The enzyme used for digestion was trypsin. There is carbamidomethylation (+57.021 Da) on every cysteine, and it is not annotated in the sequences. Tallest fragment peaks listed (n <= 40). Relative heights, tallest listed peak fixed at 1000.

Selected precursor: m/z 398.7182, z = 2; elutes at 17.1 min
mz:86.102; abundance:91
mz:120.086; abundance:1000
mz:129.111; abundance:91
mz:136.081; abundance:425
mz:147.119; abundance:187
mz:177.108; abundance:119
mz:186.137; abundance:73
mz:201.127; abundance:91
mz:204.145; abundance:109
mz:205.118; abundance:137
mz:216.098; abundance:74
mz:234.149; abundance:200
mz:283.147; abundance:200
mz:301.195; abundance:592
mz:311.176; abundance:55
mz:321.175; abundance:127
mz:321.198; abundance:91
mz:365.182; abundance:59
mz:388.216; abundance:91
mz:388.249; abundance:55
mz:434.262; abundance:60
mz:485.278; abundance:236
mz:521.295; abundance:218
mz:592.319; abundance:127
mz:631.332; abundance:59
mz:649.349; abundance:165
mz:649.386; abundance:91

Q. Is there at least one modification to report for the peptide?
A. No modification to report.

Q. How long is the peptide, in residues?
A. It has 8 residues.

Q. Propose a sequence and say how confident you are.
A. FGASLSSK
How sure: 99%
Competing matches: -

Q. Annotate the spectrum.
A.
234.149  y_2+
321.175  y_3+
434.262  y_4+
521.295  y_5+
592.319  y_6+
631.332  y_7-H2O+
649.349  y_7+

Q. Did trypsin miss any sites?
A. No, none.

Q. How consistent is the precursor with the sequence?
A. The theoretical m/z is 398.7136, which gives an error of +11.5 ppm.